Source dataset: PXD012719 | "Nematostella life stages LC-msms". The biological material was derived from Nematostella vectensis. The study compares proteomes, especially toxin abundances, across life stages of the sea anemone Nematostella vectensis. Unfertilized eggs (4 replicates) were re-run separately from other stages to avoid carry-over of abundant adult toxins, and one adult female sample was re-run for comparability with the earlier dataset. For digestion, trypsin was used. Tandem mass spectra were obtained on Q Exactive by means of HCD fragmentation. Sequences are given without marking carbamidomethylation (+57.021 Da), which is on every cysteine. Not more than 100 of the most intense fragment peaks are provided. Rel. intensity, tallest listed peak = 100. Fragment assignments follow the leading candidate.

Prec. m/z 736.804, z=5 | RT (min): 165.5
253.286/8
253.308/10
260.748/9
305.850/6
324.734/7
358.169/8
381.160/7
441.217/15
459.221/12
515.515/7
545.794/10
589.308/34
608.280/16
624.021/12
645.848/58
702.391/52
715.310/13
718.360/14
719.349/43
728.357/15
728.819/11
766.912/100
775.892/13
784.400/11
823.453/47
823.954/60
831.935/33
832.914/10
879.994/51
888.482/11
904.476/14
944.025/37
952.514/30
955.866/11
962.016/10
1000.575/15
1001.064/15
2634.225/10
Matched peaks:
766.912	y(13)²⁺
823.954	y(14)²⁺ iso1
645.848	y(11)²⁺
702.391	y(12)²⁺
879.994	y(15)²⁺
823.453	y(14)²⁺
719.349	b(13)-NH3²⁺
944.025	y(16)²⁺
589.308	y(10)²⁺
831.935	b(15)-H2O²⁺
952.514	b(17)-H2O²⁺
1000.575	y(17)²⁺
775.892	b(14)-NH3²⁺
784.400	b(14)²⁺
888.482	b(16)-H2O²⁺
545.794	y(9)²⁺
Top hit: QIGEIEEDLRDGVLLLQLLEIISGERLPHPER [very likely, 90%]
Calculated mass: 3678.9945 Da | Explained intensity: 72% | Bond coverage: 10 of 31 | From protein: Alpha actinin (NEMVEDRAFT_v1g206855, A7S4X0) | Protein's organism: Nematostella vectensis | Order not fixed by the main ion series: Q1-L14, G24-R32